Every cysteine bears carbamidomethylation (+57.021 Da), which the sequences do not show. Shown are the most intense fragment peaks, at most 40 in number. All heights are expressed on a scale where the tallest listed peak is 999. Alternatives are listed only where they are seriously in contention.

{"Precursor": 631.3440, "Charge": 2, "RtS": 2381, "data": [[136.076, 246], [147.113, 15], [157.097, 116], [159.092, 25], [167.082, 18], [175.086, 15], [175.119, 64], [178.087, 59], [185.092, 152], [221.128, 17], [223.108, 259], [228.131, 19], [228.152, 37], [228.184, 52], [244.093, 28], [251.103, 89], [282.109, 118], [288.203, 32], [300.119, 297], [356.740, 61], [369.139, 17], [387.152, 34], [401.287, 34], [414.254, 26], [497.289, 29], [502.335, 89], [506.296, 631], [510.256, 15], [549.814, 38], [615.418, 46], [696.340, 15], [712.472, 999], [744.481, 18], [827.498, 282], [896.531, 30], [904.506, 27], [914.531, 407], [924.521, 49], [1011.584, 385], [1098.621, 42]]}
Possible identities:
- YSPSDPLTLLR	very high, 99%
Calculated mass: 1260.6714 Da
Precursor error: +1.6 ppm
Explained intensity: 91%
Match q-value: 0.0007
Source protein: Sulfhydryl oxidase (QSOX1, A0A9L0RP87)
Position in protein: 35-45
Species: Equus caballus
Precursor neutral mass: 1260.673 Da
Specificity: one end was not made by the enzyme
Order taken from the database: none
Peak annotations: 136.08 immonium Y, 157.10 internal SP-CO, 167.08 internal SP-H2O, 175.12 y1, 185.09 internal SP, 223.11 a2, 251.10 b2, 282.11 internal PSD-H2O, 288.20 y2, 300.12 internal PSD, 356.74 y6++, 387.15 internal SPSD, 401.29 y3, 414.25 y7++, 497.29 y9-H2O++, 502.34 y4, 506.30 y9++, 510.26 internal PSDPL, 549.81 y10++, 615.42 y5, 712.47 y6, 827.50 y7, 914.53 y8, 1011.58 y9, 1098.62 y10

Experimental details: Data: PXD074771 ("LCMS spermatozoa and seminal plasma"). Taxonomy: Equus caballus. Sample details: material: seminal plasma. Digest: trypsin. Fragmentation: HCD; instrument: Q Exactive HF.